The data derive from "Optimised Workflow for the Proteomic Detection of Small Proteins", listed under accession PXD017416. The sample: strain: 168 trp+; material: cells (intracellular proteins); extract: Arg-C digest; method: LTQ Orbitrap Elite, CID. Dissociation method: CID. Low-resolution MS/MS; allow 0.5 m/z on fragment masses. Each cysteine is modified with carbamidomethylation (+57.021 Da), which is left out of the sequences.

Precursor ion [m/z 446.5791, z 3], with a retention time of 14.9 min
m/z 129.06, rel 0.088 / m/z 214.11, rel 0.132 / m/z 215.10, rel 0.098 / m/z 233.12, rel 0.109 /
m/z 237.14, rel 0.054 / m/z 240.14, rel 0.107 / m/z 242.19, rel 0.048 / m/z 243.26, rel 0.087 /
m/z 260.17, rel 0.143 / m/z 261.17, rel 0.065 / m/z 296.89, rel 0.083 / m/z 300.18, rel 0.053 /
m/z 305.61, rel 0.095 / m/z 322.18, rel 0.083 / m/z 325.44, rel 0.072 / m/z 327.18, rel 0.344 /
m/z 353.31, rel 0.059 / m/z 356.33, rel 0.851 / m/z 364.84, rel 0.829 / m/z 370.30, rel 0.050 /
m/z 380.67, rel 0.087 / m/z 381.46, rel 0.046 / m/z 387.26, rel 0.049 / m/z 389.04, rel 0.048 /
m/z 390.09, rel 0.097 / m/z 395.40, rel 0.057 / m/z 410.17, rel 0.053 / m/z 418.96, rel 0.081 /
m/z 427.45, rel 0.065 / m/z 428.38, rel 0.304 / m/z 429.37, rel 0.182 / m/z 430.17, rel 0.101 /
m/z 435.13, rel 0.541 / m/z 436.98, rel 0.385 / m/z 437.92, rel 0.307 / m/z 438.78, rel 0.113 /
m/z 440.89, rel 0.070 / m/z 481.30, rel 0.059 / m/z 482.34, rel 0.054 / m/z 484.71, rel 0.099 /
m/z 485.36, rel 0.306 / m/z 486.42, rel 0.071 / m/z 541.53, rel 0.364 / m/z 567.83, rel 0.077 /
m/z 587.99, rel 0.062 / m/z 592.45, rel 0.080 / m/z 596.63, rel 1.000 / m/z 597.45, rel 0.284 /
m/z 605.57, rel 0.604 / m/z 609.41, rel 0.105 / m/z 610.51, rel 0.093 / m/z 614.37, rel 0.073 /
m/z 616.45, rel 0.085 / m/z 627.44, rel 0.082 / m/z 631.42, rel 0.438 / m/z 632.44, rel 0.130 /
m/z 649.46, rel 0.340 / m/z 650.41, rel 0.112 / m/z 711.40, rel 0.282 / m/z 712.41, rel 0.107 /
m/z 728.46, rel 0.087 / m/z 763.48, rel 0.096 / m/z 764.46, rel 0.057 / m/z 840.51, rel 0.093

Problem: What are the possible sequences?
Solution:
- KQIKEPEYFR [high, 99%]

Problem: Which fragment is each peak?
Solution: b2++ 129.06, b2-NH3 240.14, y3++ 243.26, y2 322.18, b3-NH3 353.31, y5++ 356.33, b3 370.30, b7++ 427.45, b4-NH3 481.30, y7++ 484.71, y3 485.36, y3 M+1 486.42, y8++ 541.53, y9++ 605.57, b5-H2O 609.41, y4 614.37, b5 627.44, y5 711.40, y5 M+1 712.41, y6 840.51

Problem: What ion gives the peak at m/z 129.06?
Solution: mz=129.06; ion=b2++; description=the first 2 residues (KQ), charge 2+

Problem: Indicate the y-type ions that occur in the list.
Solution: y2, y3, y4, y5, y6, y7, y8 and y9.

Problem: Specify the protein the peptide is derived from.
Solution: Uncharacterized protein YxbB (yxbB, P46326), residues 155 to 164.